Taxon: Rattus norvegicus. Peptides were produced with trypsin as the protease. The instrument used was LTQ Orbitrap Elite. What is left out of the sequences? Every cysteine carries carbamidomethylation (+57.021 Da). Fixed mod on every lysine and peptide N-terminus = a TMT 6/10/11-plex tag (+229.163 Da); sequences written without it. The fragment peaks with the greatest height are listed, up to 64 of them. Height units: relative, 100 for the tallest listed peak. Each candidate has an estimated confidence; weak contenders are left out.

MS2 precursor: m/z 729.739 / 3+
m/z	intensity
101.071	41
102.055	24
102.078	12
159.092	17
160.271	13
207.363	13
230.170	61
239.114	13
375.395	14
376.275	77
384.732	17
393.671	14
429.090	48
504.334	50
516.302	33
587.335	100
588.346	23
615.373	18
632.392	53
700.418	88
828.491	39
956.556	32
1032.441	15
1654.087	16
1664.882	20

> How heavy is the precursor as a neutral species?
2186.195 Da, i.e. (m/z − 1.00728) × 3.

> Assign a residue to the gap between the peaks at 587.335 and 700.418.
Difference 113.083, in line with leucine or isoleucine (L/I) (residue mass 113.084).

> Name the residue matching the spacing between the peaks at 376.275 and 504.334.
Observed 128.059, residue mass 128.059, matched to glutamine (Q).

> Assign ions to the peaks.
Imm-Q 101.071, Imm-E 102.055, tag ion 230.170, y1 376.275, y2 504.334, b3 516.302, b4 587.335, y3 632.392, b5 700.418

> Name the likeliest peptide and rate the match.
1. SAQALQQLEDELQQK | high, 99%

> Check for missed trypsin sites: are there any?
No.

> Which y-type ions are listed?
y1, y2 and y3.

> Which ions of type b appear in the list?
b3, b4 and b5.

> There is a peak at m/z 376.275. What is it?
m/z 376.275 is due to y1, that is, the last residue (K), charge 1+.